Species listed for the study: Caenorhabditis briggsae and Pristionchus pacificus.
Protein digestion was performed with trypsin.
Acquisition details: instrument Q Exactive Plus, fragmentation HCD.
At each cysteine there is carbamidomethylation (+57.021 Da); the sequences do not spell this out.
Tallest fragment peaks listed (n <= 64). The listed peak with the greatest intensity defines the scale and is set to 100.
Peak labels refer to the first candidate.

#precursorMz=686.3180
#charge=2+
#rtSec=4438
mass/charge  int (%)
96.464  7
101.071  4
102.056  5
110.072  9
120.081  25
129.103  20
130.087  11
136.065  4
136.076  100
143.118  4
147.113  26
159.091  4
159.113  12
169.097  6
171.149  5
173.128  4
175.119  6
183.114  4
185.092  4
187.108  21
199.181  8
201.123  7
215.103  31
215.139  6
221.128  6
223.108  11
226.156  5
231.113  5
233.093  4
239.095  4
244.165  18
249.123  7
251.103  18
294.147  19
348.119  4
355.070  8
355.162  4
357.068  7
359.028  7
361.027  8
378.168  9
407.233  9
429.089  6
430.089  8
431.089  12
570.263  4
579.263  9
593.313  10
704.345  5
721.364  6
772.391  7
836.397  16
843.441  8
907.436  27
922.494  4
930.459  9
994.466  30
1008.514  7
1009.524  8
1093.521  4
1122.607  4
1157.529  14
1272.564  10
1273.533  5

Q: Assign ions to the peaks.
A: 147.113 -> y1 +K, 294.147 -> y2 +M[Oxidation], 407.233 -> y3 +L, 593.313 -> y4 +W, 721.364 -> y5 +Q, 836.397 -> y6 +D, 907.436 -> y7 +A, 994.466 -> y8 +S, 1157.529 -> y9 +Y, 579.263 -> y9^2+, 1272.564 -> y10 +D, 215.103 -> b2 +VD, 378.168 -> b3 +Y, 129.103 -> y1-H2O, 130.087 -> y1-NH3, 704.345 -> y5-NH3, 843.441 -> y7-CH4SO, 570.263 -> y9-H2O^2+, 187.108 -> a2, 223.108 -> int. YS-CO, 233.093 -> int. YS-H2O, 251.103 -> int. YS, 101.071 -> imm Q, 136.076 -> imm Y, 159.091 -> imm W

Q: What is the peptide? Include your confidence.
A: VDYSADQWLM[Oxidation]K (99%)

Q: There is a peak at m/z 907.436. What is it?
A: m/z 907.436 is identified as y7, representing the last 7 residues (ADQWLMK), charge 1+.